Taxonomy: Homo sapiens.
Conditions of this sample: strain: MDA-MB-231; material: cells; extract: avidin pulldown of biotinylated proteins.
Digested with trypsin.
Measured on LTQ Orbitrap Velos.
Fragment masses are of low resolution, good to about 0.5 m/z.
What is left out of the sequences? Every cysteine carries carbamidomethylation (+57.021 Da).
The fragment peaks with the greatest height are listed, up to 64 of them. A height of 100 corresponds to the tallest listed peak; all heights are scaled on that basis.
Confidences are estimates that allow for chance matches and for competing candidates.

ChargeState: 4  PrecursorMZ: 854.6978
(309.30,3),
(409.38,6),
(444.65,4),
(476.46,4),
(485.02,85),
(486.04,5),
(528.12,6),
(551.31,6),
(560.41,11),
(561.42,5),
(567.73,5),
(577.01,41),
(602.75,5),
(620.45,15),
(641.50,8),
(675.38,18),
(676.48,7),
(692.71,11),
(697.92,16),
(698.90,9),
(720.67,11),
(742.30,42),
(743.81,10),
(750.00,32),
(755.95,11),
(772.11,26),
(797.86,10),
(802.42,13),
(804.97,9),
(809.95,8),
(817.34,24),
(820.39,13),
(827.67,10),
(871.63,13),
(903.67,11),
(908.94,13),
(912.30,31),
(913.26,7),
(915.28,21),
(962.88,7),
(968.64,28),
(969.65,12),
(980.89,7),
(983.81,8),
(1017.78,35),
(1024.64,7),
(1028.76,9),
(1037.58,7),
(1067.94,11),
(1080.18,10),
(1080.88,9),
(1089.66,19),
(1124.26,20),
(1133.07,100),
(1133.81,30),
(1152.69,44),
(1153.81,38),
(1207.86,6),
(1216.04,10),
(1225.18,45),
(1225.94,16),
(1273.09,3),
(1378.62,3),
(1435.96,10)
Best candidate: TKVPEVTKPSLSQPTAASPIGSSPSPPVN[Deamidated]GGNNAK [moderate, 65%]; else TKVPEVTKPSLSQPTAASPIGSSPSPPVNGGN[Deamidated]NAK [very low, 10%]; else TKVPEVTKPSLSQPTAASPIGSSPSPPVNGGNN[Deamidated]AK [very low, 10%]
Too few site-determining ions to place the modification firmly.
From protein: Trinucleotide repeat-containing gene 6B protein (TNRC6B, Q9UPQ9); Organism: Homo sapiens; Precursor neutral mass: 3414.762 Da
What each peak is, assuming the first: {"560.41": "y6", "675.38": "y7", "871.63": "y9", "968.64": "y10", "485.02": "y10²⁺", "1152.69": "y12", "577.01": "y12²⁺", "620.45": "y13²⁺", "692.71": "y15²⁺", "980.89": "b9", "1067.94": "b10", "1133.07": "b23²⁺", "1037.58": "y11-H2O", "409.38": "b4-NH3", "1080.18": "b22-H2O²⁺", "1216.04": "b25-H2O²⁺", "797.86": "y17²⁺ or b15²⁺", "912.30": "y20²⁺ or b18²⁺", "561.42": "y6 isotope", "676.48": "y7 isotope", "969.65": "y10 isotope", "1153.81": "y12 isotope"}